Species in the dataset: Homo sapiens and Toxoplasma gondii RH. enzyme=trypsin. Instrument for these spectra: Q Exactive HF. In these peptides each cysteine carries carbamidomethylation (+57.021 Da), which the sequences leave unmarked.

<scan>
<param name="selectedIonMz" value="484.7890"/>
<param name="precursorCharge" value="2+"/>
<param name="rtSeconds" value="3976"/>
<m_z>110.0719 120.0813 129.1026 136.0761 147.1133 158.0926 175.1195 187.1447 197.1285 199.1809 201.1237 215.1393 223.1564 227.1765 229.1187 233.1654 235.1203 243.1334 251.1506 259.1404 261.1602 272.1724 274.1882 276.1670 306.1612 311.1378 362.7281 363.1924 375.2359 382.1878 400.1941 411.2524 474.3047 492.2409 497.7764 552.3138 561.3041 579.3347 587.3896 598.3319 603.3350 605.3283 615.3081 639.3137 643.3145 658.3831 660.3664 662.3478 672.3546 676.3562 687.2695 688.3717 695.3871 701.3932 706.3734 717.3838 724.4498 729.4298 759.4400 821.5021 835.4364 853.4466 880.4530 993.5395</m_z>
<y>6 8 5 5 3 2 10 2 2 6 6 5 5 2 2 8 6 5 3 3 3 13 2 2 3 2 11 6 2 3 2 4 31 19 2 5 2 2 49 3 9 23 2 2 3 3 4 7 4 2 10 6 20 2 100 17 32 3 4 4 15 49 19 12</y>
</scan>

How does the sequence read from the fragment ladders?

The precursor at m/z 484.7890 with charge 2+ has a neutral mass of 967.563 Da.

y series, read from the C-terminus, starting from water plus a proton (19.018):
y1 175.1195: +156.1017 = R
y2 276.1670: +101.0475 = T
y3 375.2359: +99.0689 = V
y4 474.3047: +99.0688 = V
y5 587.3896: +113.0849 = L/I
y6 724.4498: +137.0602 = H
y7 821.5021: +97.0523 = P
From: last y ion; to: whole peptide (MH+); difference: 147.07 = F

Record: peptide FPHIVVTR, matched; mass 967.560 Da, calculated. The steps do not tell L from I, so the letters chosen there are not shown by the ladders.

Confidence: very high, 99%
Annotated peaks: y1 (175.12) | y2 (276.17) | y3 (375.24) | y4 (474.30) | y5 (587.39) | y6 (724.45) | y6^2 (362.73) | y7 (821.50) | y7^2 (411.25) | b3 (382.19) | y1-17 (158.09) | y2-17 (259.14) | immonium H (110.07) | immonium F (120.08)
Another precursor seems to contribute: IFTIESTR, 2+, precursor 483.77. Ions: b2 (261.16) | y4 (492.24) | y5 (605.33) | y6 (706.37) | y7 (853.45)